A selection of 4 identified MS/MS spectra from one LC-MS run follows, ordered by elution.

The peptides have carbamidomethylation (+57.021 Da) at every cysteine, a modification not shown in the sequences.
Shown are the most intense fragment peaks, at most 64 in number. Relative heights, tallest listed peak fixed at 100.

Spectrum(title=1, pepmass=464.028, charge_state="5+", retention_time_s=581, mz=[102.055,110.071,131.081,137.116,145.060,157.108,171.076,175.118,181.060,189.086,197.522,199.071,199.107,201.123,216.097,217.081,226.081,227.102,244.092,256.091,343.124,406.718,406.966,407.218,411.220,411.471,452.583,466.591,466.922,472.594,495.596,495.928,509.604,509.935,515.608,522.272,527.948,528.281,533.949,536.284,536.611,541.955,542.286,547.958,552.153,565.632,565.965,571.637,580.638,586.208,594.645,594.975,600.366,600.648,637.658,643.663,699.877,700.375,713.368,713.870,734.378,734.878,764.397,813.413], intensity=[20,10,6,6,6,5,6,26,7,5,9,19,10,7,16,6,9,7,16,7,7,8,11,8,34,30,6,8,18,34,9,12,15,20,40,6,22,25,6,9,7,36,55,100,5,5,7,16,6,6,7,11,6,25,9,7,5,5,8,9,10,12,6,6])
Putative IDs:
- NEGSESAPEGQAQQRRPYRR: highly likely, 90%
Elemental formula: C93H150N36O34
Interpreted peaks: y1 = 175.118, y11^3 = 472.594, y12^3 = 515.608, y13^3 = 547.958, y14^3 = 571.637, y15^3 = 600.648, y16^3 = 643.663, b2 = 244.092, y1-H2O = 157.108, y11-NH3^2 = 699.877, y12-NH3^2 = 764.397, b2-H2O = 226.081, b6-H2O = 586.208, a2 = 216.097, Imm-E = 102.055, y11-NH3^2 isotope = 700.375

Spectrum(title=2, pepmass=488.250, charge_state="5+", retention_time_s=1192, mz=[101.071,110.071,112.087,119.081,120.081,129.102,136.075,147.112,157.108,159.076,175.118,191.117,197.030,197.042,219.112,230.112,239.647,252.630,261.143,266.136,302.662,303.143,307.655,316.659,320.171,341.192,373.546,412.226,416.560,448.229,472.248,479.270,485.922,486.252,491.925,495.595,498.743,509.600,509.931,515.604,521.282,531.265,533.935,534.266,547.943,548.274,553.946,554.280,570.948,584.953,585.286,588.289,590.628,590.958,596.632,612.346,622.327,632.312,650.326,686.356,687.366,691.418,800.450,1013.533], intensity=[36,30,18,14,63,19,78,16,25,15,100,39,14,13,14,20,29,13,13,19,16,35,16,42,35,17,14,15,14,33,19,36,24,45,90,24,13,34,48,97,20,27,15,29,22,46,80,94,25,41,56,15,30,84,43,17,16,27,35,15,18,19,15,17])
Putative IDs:
- YRQTTQDAPEEVRNRDFRR: highly likely, 90%
Elemental formula: C101H161N37O34
Interpreted peaks: y1 = 175.118, y3^2 = 239.647, y8^3 = 373.546, y9^3 = 416.560, y11^3 = 491.925, y12^3 = 515.604, y13^3 = 553.946, y14^3 = 596.632, b2 = 320.171, b3 = 448.229, b5 = 650.326, y1-H2O = 157.108, b2-NH3 = 303.143, b4-H2O = 531.265, b4-H2O^2 = 266.136, b5-H2O = 632.312, b5-H2O^2 = 316.659, a5 = 622.327, internal QT = 230.112, Imm-Q = 101.071, Imm-R-NH3 = 112.087, Imm-F = 120.081, Imm-Y = 136.075, y13^3 isotope = 554.280

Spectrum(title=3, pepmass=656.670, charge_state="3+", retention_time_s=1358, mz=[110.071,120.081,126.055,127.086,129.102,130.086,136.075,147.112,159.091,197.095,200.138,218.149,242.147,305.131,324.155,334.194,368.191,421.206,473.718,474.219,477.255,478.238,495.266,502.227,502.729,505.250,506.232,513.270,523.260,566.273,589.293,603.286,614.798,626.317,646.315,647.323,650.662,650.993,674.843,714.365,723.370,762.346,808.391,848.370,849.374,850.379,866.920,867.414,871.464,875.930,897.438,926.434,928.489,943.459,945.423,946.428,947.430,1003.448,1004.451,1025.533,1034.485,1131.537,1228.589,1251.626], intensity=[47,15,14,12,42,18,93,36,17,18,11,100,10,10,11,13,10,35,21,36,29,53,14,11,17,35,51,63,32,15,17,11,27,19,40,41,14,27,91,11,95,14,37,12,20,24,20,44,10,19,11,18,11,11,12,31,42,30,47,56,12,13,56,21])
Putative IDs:
- QSLGHPPPEPGPDRVADAK: highly likely, 90%
Elemental formula: C85H134N26O28
Interpreted peaks: y1 = 147.112, y2 = 218.149, y8 = 871.464, y9 = 928.489, y10 = 1025.533, y10^2 = 513.270, y12 = 1251.626, y12^2 = 626.317, y13^2 = 674.843, y14^2 = 723.370, b5 = 523.260, b9 = 943.459, b17^2 = 875.930, y1-H2O = 129.102, y1-NH3 = 130.086, y2-H2O = 200.138, y14-H2O^2 = 714.365, b4-H2O = 368.191, b5-H2O = 505.250, b5-NH3 = 506.232, b6-NH3 = 603.286, b9-NH3 = 926.434, b17-H2O^2 = 866.920, b17-NH3^2 = 867.414, a5 = 495.266, prec-H2O^3 = 650.662, prec-NH3^3 = 650.993, internal PPE = 324.155, internal PPPE = 421.206, Imm-H = 110.071

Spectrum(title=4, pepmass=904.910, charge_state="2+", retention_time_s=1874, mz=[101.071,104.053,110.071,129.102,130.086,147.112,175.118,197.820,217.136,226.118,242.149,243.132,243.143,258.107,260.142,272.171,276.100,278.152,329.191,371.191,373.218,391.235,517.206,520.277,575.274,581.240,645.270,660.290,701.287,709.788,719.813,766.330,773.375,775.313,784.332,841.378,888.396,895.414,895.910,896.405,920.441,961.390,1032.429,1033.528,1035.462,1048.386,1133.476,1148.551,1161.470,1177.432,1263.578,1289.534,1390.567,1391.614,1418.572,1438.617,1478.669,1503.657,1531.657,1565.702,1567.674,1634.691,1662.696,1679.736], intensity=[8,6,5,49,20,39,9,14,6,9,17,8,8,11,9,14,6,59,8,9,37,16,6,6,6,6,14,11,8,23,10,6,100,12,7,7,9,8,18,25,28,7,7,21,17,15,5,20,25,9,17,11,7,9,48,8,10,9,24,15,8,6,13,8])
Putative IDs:
- KNSSQDDLFPTSDTPR at M+1: highly likely, 90%
Elemental formula: C75H118N22O30
Interpreted peaks: y1 = 175.118, y2 = 272.171, y3 = 373.218, y5 = 575.274, y7 = 773.375, y8 = 920.441, y9 = 1033.528, y10 = 1148.551, y11 = 1263.578, y13 = 1478.669, y14 = 1565.702, y15 = 1679.736, b2 = 243.143, b6 = 660.290, b7 = 775.313, b8 = 888.396, b9 = 1035.462, y15-NH3 = 1662.696, b2-NH3 = 226.118, prec-H2O^2 = 895.414, prec-NH3^2 = 895.910, Imm-Q = 101.071, prec-NH3^2 isotope = 896.405
Likely also present: GAIENCCRAEQEIMK, 2+, precursor 904.91. Ions: y1 = 147.112, b3 = 242.149, y2 = 278.152, b4 = 371.191, y3 = 391.235, y4 = 520.277, b8 = 961.390, b9 = 1032.429, b10 = 1161.470, b11 = 1289.534, b12 = 1418.572, y11 = 1438.617, b13 = 1531.657

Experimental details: The origin of the sample is Homo sapiens. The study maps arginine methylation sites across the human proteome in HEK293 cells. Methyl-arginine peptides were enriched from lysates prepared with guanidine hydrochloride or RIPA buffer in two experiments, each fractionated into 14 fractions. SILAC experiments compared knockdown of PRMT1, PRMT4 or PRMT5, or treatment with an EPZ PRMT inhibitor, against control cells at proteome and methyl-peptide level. Recorded for this sample: strain: HEK293; material: cells; extract: total proteome; method: SILAC labelling; fraction: 11. Enzyme: trypsin. Fragmented using HCD.